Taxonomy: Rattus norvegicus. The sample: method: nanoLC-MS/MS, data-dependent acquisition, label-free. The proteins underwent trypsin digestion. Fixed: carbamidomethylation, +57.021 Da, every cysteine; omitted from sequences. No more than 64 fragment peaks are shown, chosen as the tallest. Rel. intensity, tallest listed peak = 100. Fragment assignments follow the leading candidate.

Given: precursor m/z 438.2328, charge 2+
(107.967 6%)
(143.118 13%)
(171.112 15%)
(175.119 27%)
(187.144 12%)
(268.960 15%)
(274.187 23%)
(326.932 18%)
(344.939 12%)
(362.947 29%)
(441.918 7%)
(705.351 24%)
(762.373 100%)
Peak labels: {"y8": 762.37, "y1": 175.12, "y7": 705.35, "y2": 274.19, "b2": 171.11, "a2": 143.12}
Best candidate: IGGGTSEVR
P(correct): 99%
Other contenders: none found
Modifications: none; Molecular formula: C35H62N12O14; Calculated monoisotopic mass: 874.4508 Da; Species: Rattus norvegicus; Precursor neutral mass: 874.451 Da; Cleavage: one end was not made by the enzyme